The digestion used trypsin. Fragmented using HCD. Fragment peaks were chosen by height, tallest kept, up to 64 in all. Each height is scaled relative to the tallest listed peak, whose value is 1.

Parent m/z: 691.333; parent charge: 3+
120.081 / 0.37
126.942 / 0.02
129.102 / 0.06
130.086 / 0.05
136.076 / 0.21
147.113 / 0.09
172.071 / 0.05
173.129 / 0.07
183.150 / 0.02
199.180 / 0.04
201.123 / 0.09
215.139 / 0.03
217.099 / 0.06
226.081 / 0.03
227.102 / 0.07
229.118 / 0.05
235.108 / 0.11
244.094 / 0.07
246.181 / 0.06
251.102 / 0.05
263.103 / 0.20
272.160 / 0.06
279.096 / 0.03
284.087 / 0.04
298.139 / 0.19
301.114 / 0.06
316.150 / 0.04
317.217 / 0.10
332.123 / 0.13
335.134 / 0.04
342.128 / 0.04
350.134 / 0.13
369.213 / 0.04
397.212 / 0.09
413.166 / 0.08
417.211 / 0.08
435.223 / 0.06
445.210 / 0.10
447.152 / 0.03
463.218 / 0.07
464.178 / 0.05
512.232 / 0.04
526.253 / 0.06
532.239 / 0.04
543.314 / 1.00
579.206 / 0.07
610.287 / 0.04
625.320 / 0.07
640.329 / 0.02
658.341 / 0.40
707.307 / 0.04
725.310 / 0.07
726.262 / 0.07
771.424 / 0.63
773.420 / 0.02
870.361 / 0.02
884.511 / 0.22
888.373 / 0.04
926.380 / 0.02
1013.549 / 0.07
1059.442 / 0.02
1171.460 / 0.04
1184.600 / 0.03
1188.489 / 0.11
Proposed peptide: FDSLFDYGNELLDPEAVK
Estimated probability: 0.99
Mods: none
Monoisotopic mass: 2070.9786 Da
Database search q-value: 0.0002
Observed mass: 2070.977 Da
Assignments:
- Imm-F, 120.081
- y1-H2O, 129.102
- y1-NH3, 130.086
- Imm-Y, 136.076
- y1, 147.113
- int(GN), 172.071
- int(SL-CO), 173.129
- int(SL), 201.123
- int(NE-H2O), 226.081
- int(PE), 227.102
- int(LD), 229.118
- a2, 235.108
- int(NE), 244.094
- y2, 246.181
- int(DY-CO), 251.102
- b2, 263.103
- y5(2+), 272.160
- int(DY), 279.096
- int(PEA), 298.139
- int(GNE), 301.114
- int(DSL), 316.150
- y3, 317.217
- b3-H2O, 332.123
- int(YGN), 335.134
- int(DPE), 342.128
- b3, 350.134
- int(DPEA), 413.166
- a4, 435.223
- b4-H2O, 445.210
- b4, 463.218
- int(YGNE), 464.178
- y5, 543.314
- b5, 610.287
- y6-H2O, 640.329
- y6, 658.341
- b6-H2O, 707.307
- b6, 725.310
- y7, 771.424
- b7-H2O, 870.361
- y8, 884.511
- b7, 888.373
- y9, 1013.549
- b9, 1059.442
- b10-NH3, 1171.460
- y11, 1184.600
- b10, 1188.489